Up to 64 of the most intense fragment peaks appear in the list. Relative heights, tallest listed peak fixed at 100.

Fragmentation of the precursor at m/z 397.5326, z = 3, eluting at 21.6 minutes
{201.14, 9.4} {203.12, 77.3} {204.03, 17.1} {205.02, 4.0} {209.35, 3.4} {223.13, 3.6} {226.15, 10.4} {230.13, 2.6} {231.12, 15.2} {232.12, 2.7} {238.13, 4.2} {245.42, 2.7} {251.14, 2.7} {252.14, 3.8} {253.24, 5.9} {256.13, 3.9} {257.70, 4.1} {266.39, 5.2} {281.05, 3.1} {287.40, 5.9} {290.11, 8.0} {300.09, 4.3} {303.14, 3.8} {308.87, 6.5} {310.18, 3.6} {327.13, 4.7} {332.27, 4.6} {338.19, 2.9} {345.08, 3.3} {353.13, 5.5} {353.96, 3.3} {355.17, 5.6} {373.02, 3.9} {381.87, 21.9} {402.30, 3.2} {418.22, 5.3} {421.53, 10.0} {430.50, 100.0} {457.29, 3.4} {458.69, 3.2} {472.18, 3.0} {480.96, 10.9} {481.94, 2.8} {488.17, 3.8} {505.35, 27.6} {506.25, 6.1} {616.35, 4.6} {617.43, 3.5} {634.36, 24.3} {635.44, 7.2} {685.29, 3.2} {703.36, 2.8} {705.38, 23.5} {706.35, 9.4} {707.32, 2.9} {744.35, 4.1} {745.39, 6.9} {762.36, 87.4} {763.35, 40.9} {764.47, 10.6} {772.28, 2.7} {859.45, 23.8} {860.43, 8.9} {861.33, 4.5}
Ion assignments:
| m/z | ion |
|---|---|
| 290.11 | y2 +DR |
| 418.22 | y3 +K |
| 505.35 | y4 +S |
| 634.36 | y5 +E |
| 705.38 | y6 +A |
| 762.36 | y7 +G |
| 381.87 | y7 2+ |
| 859.45 | y8 +P |
| 430.50 | y8 2+ |
| 480.96 | y9 2+ +T |
| 231.12 | b2 +MV |
| 332.27 | b3 +T |
| 203.12 | a2 |
| 506.25 | y4 isotope |
| 635.44 | y5 isotope |
| 706.35 | y6 isotope |
| 763.35 | y7 isotope |
| 860.43 | y8 isotope |
Proposed peptide: MVTPGAESKDR, 99%
Formula: C48H83N15O18S
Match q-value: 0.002
Observed mass: 1189.576 Da
Termini: one end was not made by the enzyme
Stretches of unproven order: M1-V2, D10-R11

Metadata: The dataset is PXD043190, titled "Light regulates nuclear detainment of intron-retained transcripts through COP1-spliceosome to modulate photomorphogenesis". The sample was sourced from Arabidopsis thaliana. The sample: genotype: DCS5 overexpression (YFP tag); treatment: immunoprecipitation bait DCS5 (YFP tag). enzyme=trypsin. The measurements used Orbitrap Fusion as the mass spectrometer and HCD for fragmentation. Fragment tolerance: 0.5 m/z.